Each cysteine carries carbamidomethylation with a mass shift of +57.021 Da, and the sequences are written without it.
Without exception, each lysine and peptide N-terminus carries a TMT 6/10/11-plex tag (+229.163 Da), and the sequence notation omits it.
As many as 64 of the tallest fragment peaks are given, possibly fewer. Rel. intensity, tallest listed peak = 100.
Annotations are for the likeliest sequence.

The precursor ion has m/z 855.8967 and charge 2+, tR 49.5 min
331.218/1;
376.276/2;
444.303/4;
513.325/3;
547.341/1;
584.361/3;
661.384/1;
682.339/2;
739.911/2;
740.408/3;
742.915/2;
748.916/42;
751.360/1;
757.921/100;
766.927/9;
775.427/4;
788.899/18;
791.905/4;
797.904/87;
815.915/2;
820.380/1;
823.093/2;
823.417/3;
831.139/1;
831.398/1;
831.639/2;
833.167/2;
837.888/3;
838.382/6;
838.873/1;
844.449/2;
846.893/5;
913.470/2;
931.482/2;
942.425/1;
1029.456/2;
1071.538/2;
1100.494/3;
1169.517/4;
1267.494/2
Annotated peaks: 846.893 (parent-H2O++), 1169.517 (y9-H3PO4+), 444.303 (b2+), 775.427 (y5+), 513.325 (b3-H3PO4+), 1100.494 (y8+), 584.361 (b4-H3PO4+), 682.339 (b4+), 844.449 (y6-H3PO4+), 1029.456 (y7+), 1267.494 (y9+), 376.276 (y1+), 931.482 (y7-H3PO4+), 547.341 (y3+), 751.360 (b5-H2O+), 661.384 (y4+), 942.425 (y6+), 331.218 (b1+)
First choice: TIS[Phospho]ASS[Phospho]NNGNK
Match confidence: 0.85
Alternative assignments: something else - 0.15
Modified residues: phosphorylation on S3 and phosphorylation on S6
Elemental formula: C58[13C]8H115N17[15N]2O29P2
Theoretical neutral mass: 1709.7792 Da
Precursor error: -0.2 ppm
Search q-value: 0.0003
Source protein: MerC domain-containing protein, putative (PF3D7_0523900, C0H4G1)
Measured neutral mass: 1709.779 Da

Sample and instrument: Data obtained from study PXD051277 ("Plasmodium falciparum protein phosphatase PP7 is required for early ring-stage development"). The sample originates from Plasmodium falciparum 3D7. Saponin-lysed schizont pellets, urea lysis, LysC/trypsin digestion, TMT10plex labelling and pooling, SMOAC (TiO2 then Fe-NTA) phosphopeptide enrichment, basic reversed-phase fractionation; Orbitrap Eclipse with HCD MS2 or SPS-MS3 acquisition. Sample conditions: strain: 3D7 DiCre PP7-HA:loxP; material: schizonts (saponin-lysed parasite pellet); medium: RPMI 1640 with Albumax II in human erythrocytes; extract: SMOAC phosphopeptide enrichment, basic reversed-phase fractionation; tmt channels: vehicle (DMSO) vs rapamycin-induced PP7 disruption, 5 each; fraction: fraction 4. The digestion used trypsin. These are CID spectra acquired on Orbitrap Eclipse.